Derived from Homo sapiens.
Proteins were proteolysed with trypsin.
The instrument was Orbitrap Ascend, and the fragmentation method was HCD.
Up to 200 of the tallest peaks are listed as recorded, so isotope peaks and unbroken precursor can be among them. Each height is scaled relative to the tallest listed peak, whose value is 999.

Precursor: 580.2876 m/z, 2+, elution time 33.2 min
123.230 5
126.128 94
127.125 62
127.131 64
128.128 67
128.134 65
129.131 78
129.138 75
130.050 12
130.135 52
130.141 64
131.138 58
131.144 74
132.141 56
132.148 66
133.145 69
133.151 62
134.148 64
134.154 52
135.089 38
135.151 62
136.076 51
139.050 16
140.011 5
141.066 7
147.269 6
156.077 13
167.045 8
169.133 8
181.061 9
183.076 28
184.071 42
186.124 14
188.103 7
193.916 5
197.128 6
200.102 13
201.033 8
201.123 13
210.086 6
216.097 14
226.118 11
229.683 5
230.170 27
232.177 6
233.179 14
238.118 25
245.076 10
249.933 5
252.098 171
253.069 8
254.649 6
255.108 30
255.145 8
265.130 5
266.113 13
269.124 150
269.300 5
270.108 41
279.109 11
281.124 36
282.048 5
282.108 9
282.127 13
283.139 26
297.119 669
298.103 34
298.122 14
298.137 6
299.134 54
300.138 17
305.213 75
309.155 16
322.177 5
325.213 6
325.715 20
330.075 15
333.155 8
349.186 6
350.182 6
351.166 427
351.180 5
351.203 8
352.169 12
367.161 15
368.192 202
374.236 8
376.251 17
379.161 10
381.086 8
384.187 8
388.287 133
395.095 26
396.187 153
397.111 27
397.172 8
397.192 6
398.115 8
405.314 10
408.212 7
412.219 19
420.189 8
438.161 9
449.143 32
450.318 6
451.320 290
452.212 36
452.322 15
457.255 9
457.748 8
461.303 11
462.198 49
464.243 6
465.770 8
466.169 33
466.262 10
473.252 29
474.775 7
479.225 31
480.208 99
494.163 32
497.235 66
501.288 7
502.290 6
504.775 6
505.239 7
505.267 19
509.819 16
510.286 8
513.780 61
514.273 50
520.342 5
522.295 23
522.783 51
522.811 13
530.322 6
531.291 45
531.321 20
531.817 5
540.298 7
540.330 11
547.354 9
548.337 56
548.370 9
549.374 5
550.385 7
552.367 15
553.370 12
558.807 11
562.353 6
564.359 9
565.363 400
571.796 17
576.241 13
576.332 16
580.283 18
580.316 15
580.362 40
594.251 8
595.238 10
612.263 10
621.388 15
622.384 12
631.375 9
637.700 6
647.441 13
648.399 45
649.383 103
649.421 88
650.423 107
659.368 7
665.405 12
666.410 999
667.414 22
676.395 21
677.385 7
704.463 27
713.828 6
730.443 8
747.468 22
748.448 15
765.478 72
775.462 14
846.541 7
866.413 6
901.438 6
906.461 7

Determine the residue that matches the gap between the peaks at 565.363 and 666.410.
The peaks are 101.047 apart, matching threonine (T) with residue mass 101.048.

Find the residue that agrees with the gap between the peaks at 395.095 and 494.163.
That is a gap of 99.068, so it matches valine (V) (residue mass 99.068).

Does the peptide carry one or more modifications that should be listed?
Yes, specifically acetylation on the N-terminus, phosphorylation on S2 and a TMTpro tag on K7.

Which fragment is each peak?
451.320 = y1, 565.363 = y2, 666.410 = y3, 765.478 = y4, 395.095 = b3, 494.163 = b4, 547.354 = y2-H2O, 548.337 = y2-NH3, 648.399 = y3-H2O, 649.383 = y3-NH3, 747.468 = y4-H2O, 748.448 = y4-NH3, 374.236 = y4-H2O²⁺, 474.775 = y6-H3PO4²⁺, 183.076 = b2-H3PO4, 297.119 = b3-H3PO4, 396.187 = b4-H3PO4, 497.235 = b5-H3PO4, 466.169 = a4, 188.103 = internal-TN-CO, 201.123 = internal-VT, 216.097 = internal-TN, 282.048 = internal-S(ph)N, 305.213 = whole tag, 126.128 = reporter, 127.125 = reporter, 127.131 = reporter, 128.128 = reporter, 128.134 = reporter, 129.131 = reporter, 129.138 = reporter, 130.135 = reporter, 130.141 = reporter, 131.138 = reporter, 131.144 = reporter, 132.141 = reporter, 132.148 = reporter, 133.145 = reporter, 133.151 = reporter, 134.148 = reporter, 134.154 = reporter, 135.151 = reporter, 298.122 = b3-H3PO4 isotope, 397.192 = b4-H3PO4 isotope, 452.322 = y1 isotope, 667.414 = y3 isotope

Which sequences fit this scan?
(ac)-AS(ph)NVTNK(tmtpro)
Estimated confidence: high
Close rivals: none close

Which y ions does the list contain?
y1, y2, y3 and y4.